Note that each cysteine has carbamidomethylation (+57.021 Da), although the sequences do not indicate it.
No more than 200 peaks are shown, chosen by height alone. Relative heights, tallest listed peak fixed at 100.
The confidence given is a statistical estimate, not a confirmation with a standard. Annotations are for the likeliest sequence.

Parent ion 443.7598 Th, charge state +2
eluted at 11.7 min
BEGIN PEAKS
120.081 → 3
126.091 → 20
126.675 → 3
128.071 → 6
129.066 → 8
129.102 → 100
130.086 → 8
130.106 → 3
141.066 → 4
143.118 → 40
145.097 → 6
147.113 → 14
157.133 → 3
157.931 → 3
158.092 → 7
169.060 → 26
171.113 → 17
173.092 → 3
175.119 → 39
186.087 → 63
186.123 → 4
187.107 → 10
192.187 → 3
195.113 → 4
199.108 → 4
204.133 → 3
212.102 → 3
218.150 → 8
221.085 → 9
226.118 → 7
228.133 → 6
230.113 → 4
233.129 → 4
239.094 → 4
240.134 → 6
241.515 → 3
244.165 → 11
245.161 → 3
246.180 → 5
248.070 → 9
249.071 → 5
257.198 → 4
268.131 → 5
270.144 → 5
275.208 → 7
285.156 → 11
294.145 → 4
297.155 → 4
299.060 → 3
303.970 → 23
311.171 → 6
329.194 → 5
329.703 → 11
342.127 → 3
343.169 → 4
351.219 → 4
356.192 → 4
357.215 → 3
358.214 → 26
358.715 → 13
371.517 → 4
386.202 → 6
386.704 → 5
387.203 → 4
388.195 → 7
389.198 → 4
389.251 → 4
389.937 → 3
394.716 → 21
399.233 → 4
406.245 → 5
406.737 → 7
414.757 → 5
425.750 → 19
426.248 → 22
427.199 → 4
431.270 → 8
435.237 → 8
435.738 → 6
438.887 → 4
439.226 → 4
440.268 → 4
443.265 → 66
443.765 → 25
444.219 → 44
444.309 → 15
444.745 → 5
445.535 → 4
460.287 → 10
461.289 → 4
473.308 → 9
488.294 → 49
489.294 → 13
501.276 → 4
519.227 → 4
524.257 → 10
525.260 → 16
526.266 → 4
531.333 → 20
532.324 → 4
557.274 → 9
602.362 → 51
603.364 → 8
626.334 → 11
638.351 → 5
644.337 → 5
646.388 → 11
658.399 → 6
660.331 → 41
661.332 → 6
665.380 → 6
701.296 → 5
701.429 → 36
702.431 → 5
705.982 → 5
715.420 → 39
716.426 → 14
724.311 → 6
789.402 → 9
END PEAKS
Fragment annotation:
  147.113 y1+ +K
  275.208 y2+ +K
  389.251 y3+ +N
  460.287 y4+ +A
  602.362 y6+ +AA
  701.429 y7+ +V
  351.219 y7++
  186.087 b2+ +GQ
  285.156 b3+ +V
  356.192 b4+ +A
  129.102 y1-H2O+
  130.086 y1-NH3+
  257.198 y2-H2O+
  406.737 y8-NH3++
  169.060 b2-NH3+
  268.131 b3-NH3+
  158.092 a2+
  130.106 y1-H2O+ isotope
  461.289 y4+ isotope
  603.364 y6+ isotope
  702.431 y7+ isotope
Candidate: GQVAAANKK (confidence 0.99)
Modified residues: none
Elemental formula: C37H67N13O12
Calculated mass: 885.5032 Da
Intensity explained: 28%
Bonds covered: 7 of 8
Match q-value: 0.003
Measured neutral mass: 885.505 Da
Order not fixed by the main ion series: G1-Q2

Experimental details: Sample source (organism): Homo sapiens. Protein digestion was performed with trypsin. These are HCD spectra acquired on Q Exactive HF.